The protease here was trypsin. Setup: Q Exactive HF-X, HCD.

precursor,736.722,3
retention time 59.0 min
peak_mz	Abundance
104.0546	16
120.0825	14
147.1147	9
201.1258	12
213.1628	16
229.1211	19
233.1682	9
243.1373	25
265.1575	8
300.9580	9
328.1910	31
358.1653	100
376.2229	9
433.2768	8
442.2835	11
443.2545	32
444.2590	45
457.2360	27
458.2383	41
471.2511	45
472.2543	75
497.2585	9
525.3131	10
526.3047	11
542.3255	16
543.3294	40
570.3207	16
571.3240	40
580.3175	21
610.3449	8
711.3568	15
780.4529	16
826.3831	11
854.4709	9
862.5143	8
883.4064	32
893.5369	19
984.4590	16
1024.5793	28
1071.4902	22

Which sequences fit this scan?
LGLPYHVIMLSTGDMGFSAAK
How sure: near certain

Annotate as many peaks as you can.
[(147.1147, "y1 +K"), (376.2229, "y4 +SAA"), (580.3175, "y6 +GF"), (711.3568, "y7 +M"), (826.3831, "y8 +D"), (883.4064, "y9 +G"), (984.4590, "y10 +T"), (1071.4902, "y11 +S"), (780.4529, "b7"), (893.5369, "b8 +I"), (1024.5793, "b9 +M"), (201.1258, "y2-17"), (526.3047, "b5-18"), (497.2585, "int. PYHV"), (610.3449, "int. PYHVI"), (104.0546, "imm. M"), (120.0825, "imm. F")]

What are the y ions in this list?
y1, y4, y6, y7, y8, y9, y10 and y11.